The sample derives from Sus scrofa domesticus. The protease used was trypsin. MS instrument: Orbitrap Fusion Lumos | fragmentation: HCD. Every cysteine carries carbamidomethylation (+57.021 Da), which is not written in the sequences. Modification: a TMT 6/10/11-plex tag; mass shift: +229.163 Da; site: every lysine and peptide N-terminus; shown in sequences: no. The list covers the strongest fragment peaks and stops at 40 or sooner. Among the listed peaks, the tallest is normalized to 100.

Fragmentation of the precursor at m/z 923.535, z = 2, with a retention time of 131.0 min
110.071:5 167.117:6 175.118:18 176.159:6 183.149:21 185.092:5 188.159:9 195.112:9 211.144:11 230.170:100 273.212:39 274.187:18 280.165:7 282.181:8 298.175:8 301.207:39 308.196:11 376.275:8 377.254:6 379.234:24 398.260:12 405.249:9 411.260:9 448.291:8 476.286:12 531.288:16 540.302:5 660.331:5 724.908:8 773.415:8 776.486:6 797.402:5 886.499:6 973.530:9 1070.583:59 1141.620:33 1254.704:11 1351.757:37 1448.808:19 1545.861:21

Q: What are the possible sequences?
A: APPPIAPSLLEQEVR (confident)

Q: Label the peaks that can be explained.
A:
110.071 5 none
167.117 6 internal-PP-CO
175.118 18 y(1)
176.159 6 none
183.149 21 internal-PI-CO
185.092 5 internal-PS
188.159 9 none
195.112 9 internal-PP
211.144 11 internal-PI
230.170 100 whole tag
273.212 39 a(1)
274.187 18 y(2)
280.165 7 internal-PSL-H2O
282.181 8 internal-PIA
298.175 8 internal-PSL
301.207 39 b(1)
308.196 11 internal-PPI
376.275 8 none
377.254 6 none
379.234 24 internal-PPIA
398.260 12 b(2)
405.249 9 internal-PPPI
411.260 9 internal-PSLL
448.291 8 none
476.286 12 internal-PPPIA
531.288 16 y(4)
540.302 5 internal-PSLLE
660.331 5 y(5)
724.908 8 y(13)²⁺
773.415 8 y(6)
776.486 6 b(6)
797.402 5 none
886.499 6 y(7)
973.530 9 y(8)
1070.583 59 y(9)
1141.620 33 y(10)
1254.704 11 y(11)
1351.757 37 y(12)
1448.808 19 y(13)
1545.861 21 y(14)

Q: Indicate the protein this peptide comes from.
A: MISP family member 3 (MISP3, F1SD56), residues 377 to 391; number of other genes with the same peptide: 1.

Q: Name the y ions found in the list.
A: y1, y2, y4, y5, y6, y7, y8, y9, y10, y11, y12, y13 and y14.

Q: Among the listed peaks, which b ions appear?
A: b1, b2 and b6.